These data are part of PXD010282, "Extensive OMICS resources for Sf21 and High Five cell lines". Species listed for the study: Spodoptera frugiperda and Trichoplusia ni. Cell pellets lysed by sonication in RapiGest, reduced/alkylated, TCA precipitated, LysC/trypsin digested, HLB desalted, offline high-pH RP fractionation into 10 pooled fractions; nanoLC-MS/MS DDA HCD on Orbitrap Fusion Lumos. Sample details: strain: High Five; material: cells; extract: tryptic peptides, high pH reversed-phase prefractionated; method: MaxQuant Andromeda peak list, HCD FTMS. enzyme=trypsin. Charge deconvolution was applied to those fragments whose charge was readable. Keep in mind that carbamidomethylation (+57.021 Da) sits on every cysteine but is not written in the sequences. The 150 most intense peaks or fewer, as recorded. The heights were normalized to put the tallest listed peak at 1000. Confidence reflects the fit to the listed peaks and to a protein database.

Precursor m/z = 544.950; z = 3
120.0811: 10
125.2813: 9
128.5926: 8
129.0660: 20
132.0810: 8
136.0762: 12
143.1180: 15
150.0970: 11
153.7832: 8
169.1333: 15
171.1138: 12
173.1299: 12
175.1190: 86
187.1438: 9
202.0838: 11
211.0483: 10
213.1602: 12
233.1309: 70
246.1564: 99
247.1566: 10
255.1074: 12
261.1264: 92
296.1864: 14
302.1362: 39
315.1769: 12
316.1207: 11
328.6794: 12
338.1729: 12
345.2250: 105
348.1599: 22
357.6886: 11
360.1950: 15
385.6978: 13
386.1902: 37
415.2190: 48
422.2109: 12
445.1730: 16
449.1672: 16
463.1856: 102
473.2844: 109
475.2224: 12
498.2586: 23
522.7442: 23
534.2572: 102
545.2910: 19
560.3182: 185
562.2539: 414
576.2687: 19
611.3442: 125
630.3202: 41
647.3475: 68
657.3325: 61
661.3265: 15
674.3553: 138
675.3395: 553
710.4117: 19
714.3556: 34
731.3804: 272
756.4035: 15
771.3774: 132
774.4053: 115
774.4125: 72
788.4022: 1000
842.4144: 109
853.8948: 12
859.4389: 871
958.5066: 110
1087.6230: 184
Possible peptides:
1) M(+15.99)LSDVLVAGGNSQVAR | 99%
Modified residues: oxidation on M1 | Formula: C67H117N21O24S | Theoretical neutral mass: 1631.8301 Da | Intensity explained: 89% | Bonds covered: 14 of 15 | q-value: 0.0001 | Residues the ladder does not order: M1-L2
Fragment matches: 788.4022: y8; 859.4389: y9; 675.3395: b6; 562.2539: b5; 731.3804: y7; 560.3182: y5; 674.3553: y6; 771.3774: y8-NH3; 611.3442: b6-CH4SO; 774.4053: b7; 958.5066: y10; 473.2844: y4; 842.4144: y9-NH3; 345.2250: y3; 534.2572: a5; 463.1856: b4; 246.1564: y2; 261.1264: b2; 175.1190: y1; 233.1309: a2; 647.3475: a6; 657.3325: b6-H2O; 415.2190: int. LSDV; 302.1362: int. SDV; 386.1902: y8-NH3^2+; 714.3556: y7-NH3; 498.2586: b5-CH4SO; 348.1599: b3; 129.0660: int. AG; 710.4117: b7-CH4SO; 445.1730: b4-H2O; 143.1180: int. VA-CO; 756.4035: b7-H2O; 385.6978: y8-H2O^2+; 213.1602: int. VL; 171.1138: int. VA; 328.6794: y6-H2O^2+; 202.0838: int. NS